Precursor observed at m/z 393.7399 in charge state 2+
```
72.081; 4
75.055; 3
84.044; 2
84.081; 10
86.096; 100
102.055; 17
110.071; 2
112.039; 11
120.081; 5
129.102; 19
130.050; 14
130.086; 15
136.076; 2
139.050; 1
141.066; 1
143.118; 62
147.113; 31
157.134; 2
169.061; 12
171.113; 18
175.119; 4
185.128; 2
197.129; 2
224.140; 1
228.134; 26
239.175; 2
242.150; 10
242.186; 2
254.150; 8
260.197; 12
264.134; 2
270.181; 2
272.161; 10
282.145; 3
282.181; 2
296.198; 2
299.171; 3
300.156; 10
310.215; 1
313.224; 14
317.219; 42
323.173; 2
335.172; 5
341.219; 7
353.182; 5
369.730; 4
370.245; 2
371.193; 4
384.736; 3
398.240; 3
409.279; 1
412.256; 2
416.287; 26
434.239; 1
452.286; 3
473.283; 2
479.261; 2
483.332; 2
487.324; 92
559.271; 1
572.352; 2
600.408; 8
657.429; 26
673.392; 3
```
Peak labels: 147.113 y_1 | 260.197 y_2 | 317.219 y_3 | 416.287 y_4 | 487.324 y_5 | 600.408 y_6 | 657.429 y_7 | 130.050 b_1 | 300.156 b_3 | 371.193 b_4 | 129.102 y_1-H2O | 130.086 y_1-NH3 | 242.186 y_2-H2O | 169.061 b_2-H2O | 282.145 b_3-H2O | 353.182 b_4-H2O | 102.055 a_1 | 272.161 a_3 | 384.736 precursor-H2O++ | 143.118 int. GI-CO | 157.134 int. IA-CO | 171.113 int. GI | 185.128 int. IA | 228.134 int. AVG | 242.150 int. GIA | 270.181 int. VGL | 341.219 int. GIAV | 72.081 immonium V | 84.081 immonium K-NH3 | 86.096 immonium L/I
Call: [Acetyl]-SGIAVGLK
Est. probability: 0.99
Formula: C35H63N9O11; Precursor error: +0.7 ppm; Backbone bonds with an ion: 7 of 7; Species: Toxoplasma gondii; Neutral mass: 785.465 Da; Order not fixed by the main ion series: none

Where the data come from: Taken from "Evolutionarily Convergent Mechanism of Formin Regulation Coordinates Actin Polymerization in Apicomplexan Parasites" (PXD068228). Derived from Toxoplasma gondii ME49. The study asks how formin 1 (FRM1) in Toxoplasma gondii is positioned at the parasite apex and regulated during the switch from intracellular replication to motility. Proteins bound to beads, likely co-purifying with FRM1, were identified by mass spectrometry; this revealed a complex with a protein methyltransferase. Conditions of this sample: strain: ME49; extract: in-gel tryptic digest. Enzymatic digestion was performed using trypsin. The instrument was Orbitrap Eclipse.